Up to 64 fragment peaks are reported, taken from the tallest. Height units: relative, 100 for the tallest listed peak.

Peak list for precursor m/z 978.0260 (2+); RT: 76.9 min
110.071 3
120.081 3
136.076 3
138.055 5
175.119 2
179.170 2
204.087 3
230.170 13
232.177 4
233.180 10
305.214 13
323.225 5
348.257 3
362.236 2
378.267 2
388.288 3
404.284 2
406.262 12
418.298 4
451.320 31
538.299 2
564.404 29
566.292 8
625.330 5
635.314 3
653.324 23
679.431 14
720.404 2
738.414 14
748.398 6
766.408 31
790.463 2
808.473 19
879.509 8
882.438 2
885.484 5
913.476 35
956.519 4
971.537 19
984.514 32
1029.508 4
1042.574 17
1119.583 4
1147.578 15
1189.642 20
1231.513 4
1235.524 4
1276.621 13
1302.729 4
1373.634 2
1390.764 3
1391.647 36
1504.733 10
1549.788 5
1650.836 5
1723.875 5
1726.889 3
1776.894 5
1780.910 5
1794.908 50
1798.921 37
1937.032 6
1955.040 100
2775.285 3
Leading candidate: (tmtpro)-TC(cam)SIFAYEDIK(tmtpro), high, 99%
Calculated monoisotopic mass: 1954.0367 Da; Precursor error: +0.4 ppm; Share of listed intensity explained: 73%; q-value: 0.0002; Stretches of unproven order: none
Assignments:
- 451.320: y1
- 564.404: y2
- 679.431: y3
- 808.473: y4
- 971.537: y5
- 1042.574: y6
- 1189.642: y7
- 1302.729: y8
- 1549.788: y10
- 406.262: b1
- 566.292: b2
- 653.324: b3
- 766.408: b4
- 913.476: b5
- 984.514: b6
- 1147.578: b7
- 1276.621: b8
- 1391.647: b9
- 1504.733: b10
- 790.463: y4-H2O
- 635.314: b3-H2O
- 748.398: b4-H2O
- 1373.634: b9-H2O
- 378.267: a1
- 538.299: a2
- 625.330: a3
- 738.414: a4
- 885.484: a5
- 956.519: a6
- 1119.583: a7
- 1955.040: precursor
- 120.081: imm(F)
- 136.076: imm(Y)
- 305.214: whole tag

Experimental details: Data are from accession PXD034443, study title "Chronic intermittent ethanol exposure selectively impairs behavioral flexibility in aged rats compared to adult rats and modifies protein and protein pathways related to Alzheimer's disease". Species: Rattus norvegicus. Sample conditions: material: hippocampus; time: aged (70 weeks old at start); tmt mix: ethanol gavage and water gavage rats; fraction: 17. Digestion of the proteins employed trypsin. The data come from Q Exactive HF.